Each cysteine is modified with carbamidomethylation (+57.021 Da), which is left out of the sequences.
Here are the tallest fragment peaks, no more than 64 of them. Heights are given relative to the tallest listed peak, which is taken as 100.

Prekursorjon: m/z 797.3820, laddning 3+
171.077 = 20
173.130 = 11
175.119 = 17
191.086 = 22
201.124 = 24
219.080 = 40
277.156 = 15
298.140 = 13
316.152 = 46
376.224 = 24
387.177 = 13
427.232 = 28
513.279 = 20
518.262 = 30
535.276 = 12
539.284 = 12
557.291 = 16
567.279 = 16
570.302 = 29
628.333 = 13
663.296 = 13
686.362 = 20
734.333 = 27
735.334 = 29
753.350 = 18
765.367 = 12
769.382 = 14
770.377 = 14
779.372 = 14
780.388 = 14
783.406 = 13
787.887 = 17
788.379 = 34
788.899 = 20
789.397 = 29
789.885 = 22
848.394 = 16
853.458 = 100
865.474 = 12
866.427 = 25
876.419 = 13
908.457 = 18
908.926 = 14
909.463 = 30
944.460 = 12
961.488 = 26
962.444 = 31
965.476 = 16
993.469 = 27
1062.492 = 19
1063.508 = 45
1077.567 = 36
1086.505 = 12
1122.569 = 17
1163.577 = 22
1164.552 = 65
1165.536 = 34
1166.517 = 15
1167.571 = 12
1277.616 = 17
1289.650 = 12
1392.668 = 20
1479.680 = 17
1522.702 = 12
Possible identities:
#1 M(+15.99)ASVGLSDIAM(+15.99)DTTVTHATSHGR (90%)
PTMs: oxidation on M1 and oxidation on M11
Molecular formula: C96H160N30O37S2
Calculated mass: 2389.1002 Da
Precursor error: +10.0 ppm
Explained intensity: 15%
Bonds covered: 7 of 22
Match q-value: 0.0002
Source protein: Basement membrane-specific heparan sulfate proteoglycan core protein (HSPG2, P98160)
Location: 702-724
Taxon: Homo sapiens
Precursor neutral mass: 2389.124 Da
Order taken from the database: M1-A2, S3-V4, G5-D12, H17-G22
Peaks accounted for:
y1 175.119
a2 191.086
b2 219.080
b4-H2O 387.177
y7 765.367
y8-H2O 848.394
y8 866.427
y9 965.476
y19 2+ 993.469
y21 2+ 1086.505
y11 1167.571

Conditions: Organism(s): Homo sapiens. The sample: material: kidney biopsy, formalin-fixed paraffin-embedded; clinical group: focal segmental glomerulosclerosis (children). Proteins were digested with trypsin. The instrument was Q Exactive HF, and the fragmentation method was HCD.